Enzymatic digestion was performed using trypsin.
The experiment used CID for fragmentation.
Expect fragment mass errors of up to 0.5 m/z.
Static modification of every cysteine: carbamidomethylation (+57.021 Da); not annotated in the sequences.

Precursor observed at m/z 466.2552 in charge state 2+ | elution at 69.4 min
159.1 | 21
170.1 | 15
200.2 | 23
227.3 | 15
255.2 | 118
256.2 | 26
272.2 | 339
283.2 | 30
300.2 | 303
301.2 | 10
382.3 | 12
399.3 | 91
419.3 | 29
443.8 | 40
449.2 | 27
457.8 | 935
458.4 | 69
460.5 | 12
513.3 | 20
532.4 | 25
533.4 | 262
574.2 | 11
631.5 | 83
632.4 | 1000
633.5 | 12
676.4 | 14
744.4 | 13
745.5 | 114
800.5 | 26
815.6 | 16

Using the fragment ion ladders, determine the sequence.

The precursor sits at m/z 466.2552 with charge 2+, so the neutral mass is 930.496 Da.

For the y series, read from the C-terminus and start from water plus a proton (19.018):
y? 256.2: +237.2 = a gap of unknown composition
y? 419.3: +163.1 = Y
y? 533.4: +114.1 = N
y? 632.4: +99.0 = V
y? 745.5: +113.1 = L/I
Step from the final y ion to the whole peptide (MH+): 186.0 = W

b series | from N-terminus | start H+ (1.007):
b2 300.2: +299.2 = a gap, perhaps L/I + W
b3 399.3: +99.1 = V
b5 676.4: +277.1 = a gap, perhaps N + Y
The last b ion falls 237.1 short of MH+ minus water, which corresponds to a gap of unknown composition

These singly charged ions give only part of the sequence: WLVNY{237.2}. Leu and Ile weigh the same, so both are written L.

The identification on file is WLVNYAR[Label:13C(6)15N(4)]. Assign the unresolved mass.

237.2 Da is AR[Label:13C(6)15N(4)], whose residues add up to 237.146.
Calculated mass 930.495 Da; observed 930.496 Da.

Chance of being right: 99%
Fragment annotation:
632.4: y5
272.2: a2
300.2: b2
533.4: y4
745.5: y6
399.3: b3
283.2: b2-NH3
419.3: y3
256.2: y2
676.4: b5
633.5: y5 isotope